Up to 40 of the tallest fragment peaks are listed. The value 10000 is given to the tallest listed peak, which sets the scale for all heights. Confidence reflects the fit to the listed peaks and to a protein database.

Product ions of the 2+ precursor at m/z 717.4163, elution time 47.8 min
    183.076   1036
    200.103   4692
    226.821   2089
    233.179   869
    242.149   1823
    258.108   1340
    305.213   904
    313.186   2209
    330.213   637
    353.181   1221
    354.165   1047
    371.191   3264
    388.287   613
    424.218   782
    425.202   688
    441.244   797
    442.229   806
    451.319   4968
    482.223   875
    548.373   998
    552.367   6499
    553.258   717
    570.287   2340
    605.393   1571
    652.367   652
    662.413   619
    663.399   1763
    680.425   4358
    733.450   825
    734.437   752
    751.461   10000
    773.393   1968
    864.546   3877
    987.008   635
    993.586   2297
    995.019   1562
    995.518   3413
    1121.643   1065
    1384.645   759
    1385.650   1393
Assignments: y(1) +K[TMTpro] = 451.319, y(2) +T = 552.367, y(3) +Q = 680.425, y(4) +A = 751.461, y(5) +I = 864.546, y(6) +E = 993.586, y(7) +Q = 1121.643, b(2) +AQ = 200.103, b(3) +L = 313.186, b(4) +Q = 441.244, b(5) +E = 570.287, y(3)-H2O = 662.413, y(3)-NH3 = 663.399, y(4)-H2O = 733.450, y(4)-NH3 = 734.437, b(2)-NH3 = 183.076, b(4)-NH3 = 424.218, b(5)-NH3 = 553.258, internal QL = 242.149, internal QE = 258.108, internal LQE-H2O = 353.181, internal LQE = 371.191, internal QEIA = 442.229, tag ion = 305.213
Putative IDs: {"AQLQEIAQTK[TMTpro]": "99%"}
Mods: a TMTpro tag on K10; Elemental formula: C56[13C]7H109N15[15N]2O20; Precursor error: -2.1 ppm; Share of listed intensity explained: 75%; Bond coverage: 8 of 9; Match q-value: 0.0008

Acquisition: Digestion was done with trypsin. Mass spectrometer used: Orbitrap Fusion Lumos.